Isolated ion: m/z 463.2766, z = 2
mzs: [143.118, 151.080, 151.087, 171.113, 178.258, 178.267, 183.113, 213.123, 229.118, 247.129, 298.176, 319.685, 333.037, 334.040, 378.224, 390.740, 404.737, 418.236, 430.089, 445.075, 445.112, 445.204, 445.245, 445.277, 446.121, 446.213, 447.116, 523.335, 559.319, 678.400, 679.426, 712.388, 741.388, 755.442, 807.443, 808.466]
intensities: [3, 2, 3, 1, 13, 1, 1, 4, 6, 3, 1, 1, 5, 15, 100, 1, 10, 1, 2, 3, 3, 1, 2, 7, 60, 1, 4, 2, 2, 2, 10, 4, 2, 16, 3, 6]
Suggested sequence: GLPVRGVEV
How sure: 99%
Modifications: none | Bond coverage: 5 of 8 | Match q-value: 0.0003 | Protein: Thioredoxin domain-containing protein 15 (TXNDC15, Q96J42) | Protein positions: 27-35 | Precursor neutral mass: 924.539 Da
Identified fragments: 143.12 [a2]; 171.11 [b2]; 229.12 [y2-H2O]; 247.13 [y2]; 378.22 [y7 2+]; 404.74 [b8 2+]; 523.34 [b5]; 559.32 [y5]; 679.43 [b7]; 755.44 [y7]; 808.47 [b8]

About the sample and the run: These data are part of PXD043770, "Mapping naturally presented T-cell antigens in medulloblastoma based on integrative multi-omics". Species: Homo sapiens. Sample conditions: material: brain tumor tissue; clinical group: medulloblastoma; extract: HLA class I immunoprecipitation (W6/32). The peptides went into the measurement without being digested by a protease. The spectra come from Orbitrap Fusion Lumos, and fragmentation was by CID.